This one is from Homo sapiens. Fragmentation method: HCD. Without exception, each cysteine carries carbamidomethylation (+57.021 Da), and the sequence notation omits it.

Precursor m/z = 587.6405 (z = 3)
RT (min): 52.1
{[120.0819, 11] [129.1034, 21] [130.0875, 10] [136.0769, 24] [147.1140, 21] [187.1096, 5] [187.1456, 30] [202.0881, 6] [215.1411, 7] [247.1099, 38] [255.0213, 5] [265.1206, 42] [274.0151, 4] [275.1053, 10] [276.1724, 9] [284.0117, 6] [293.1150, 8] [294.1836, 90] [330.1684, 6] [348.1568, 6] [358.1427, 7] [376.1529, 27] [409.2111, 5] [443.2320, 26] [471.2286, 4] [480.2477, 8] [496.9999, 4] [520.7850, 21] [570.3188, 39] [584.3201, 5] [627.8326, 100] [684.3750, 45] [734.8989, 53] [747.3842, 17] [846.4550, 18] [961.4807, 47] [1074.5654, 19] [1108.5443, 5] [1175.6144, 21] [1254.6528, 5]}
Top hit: EYTIDVFFRQ[+0.9840]KWK (good)
Matched intensity: 52% | Bond coverage: 6 of 12 | Protein: Gamma-aminobutyric acid receptor subunit alpha-2 (GABRA2, P47869) | Residues: 86-98
Ions assigned: 120.08: imm. F, 129.10: y1-18, 130.09: y1-17, 136.08: imm. Y, 147.11: y1, 265.12: a2, 275.11: b2-18, 293.12: b2, 376.15: b3-18, 520.79: y7(2+), 570.32: y8(2+), 627.83: y9(2+), 684.38: y10(2+), 734.90: y11(2+), 1254.65: y9